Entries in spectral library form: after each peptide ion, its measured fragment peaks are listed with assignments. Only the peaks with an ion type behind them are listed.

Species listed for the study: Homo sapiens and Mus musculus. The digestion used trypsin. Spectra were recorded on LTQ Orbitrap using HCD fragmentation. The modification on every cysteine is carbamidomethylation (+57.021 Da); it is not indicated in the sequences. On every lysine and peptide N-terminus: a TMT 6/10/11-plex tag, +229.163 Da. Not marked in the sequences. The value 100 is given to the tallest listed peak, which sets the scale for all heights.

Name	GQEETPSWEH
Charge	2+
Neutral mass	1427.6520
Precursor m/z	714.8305
m/z (Th),intensity (%),Ion
110.071,43,imm H
156.077,100,y1
157.097,3,int PS-CO
159.091,49,imm W
185.092,6,int PS
230.170,25,cleaved tag
267.108,25,y2-H2O
285.119,8,y2
287.191,9,b1
387.255,8,a2
415.250,17,b2
516.297,15,a3
544.292,34,b3
645.339,24,a4
655.282,3,y5
673.334,62,b4
746.386,28,a5
756.371,10,b5-H2O
774.381,46,b5
930.471,16,a7
940.455,15,b7-H2O
958.465,23,b7
1116.546,12,a8
1144.540,5,b8
Confidence: almost certain, 99%

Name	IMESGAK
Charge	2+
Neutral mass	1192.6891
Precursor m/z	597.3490
m/z (Th),intensity (%),Ion
230.170,100,cleaved tag
315.259,27,a1
343.254,33,b1
376.275,20,y1
446.299,3,a2
447.312,7,y2
474.294,18,b2
504.333,13,y3
575.341,7,a3
588.345,3,prec-H2O(2+)
591.365,29,y4
603.336,22,b3
662.373,3,a4
690.368,10,b4
702.404,4,y5-H2O
720.407,16,y5
747.389,12,b5
790.431,5,a6
818.426,9,b6
851.447,42,y6
Confidence: almost certain, 99%

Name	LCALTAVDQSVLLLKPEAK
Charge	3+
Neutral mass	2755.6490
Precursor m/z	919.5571
m/z (Th),intensity (%),Ion
230.170,100,cleaved tag
315.259,11,a1
343.254,16,b1
376.276,17,y1
447.312,23,y2
475.289,7,a2
503.284,24,b2
546.326,11,a3
572.377,7,y6(2+)
574.321,29,b3
628.919,7,y7(2+)
673.406,96,y4
687.404,35,b4
770.441,8,b5-H2O
788.451,35,b5
841.479,10,b6-H2O
859.488,39,b6
958.557,28,b7
1030.664,23,y5
1073.584,27,b8
1143.749,11,y6
1201.641,7,b9
1256.830,8,y7
1257.832,8,y7 13C
1270.662,10,b10-H2O
1288.672,11,b10
1369.731,7,b11-H2O
1387.739,7,b11
1500.823,8,b12
1501.827,8,b12 13C
Confidence: almost certain, 99%

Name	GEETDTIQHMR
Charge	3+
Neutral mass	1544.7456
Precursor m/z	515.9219
m/z (Th),intensity (%),Ion
110.071,21,imm H
158.092,9,y1-NH3
175.119,64,y1
217.082,7,int TD
222.113,7,y3(2+)
230.170,16,cleaved tag
266.124,7,int QH
269.106,10,int HM
287.191,12,b1
289.133,8,y2-NH3
306.159,27,y2
388.239,17,a2
416.234,50,b2
426.191,13,y3-NH3
443.218,39,y3
545.276,53,b3
553.266,11,y4-H2O
554.250,22,y4-NH3
571.276,62,y4
618.328,7,a4
628.313,14,b4-H2O
646.324,20,b4
684.360,20,y5
743.340,7,b5-H2O
761.350,100,b5
785.407,11,y6
834.403,13,a6
844.387,20,b6-H2O
862.398,22,b6
Confidence: almost certain, 99%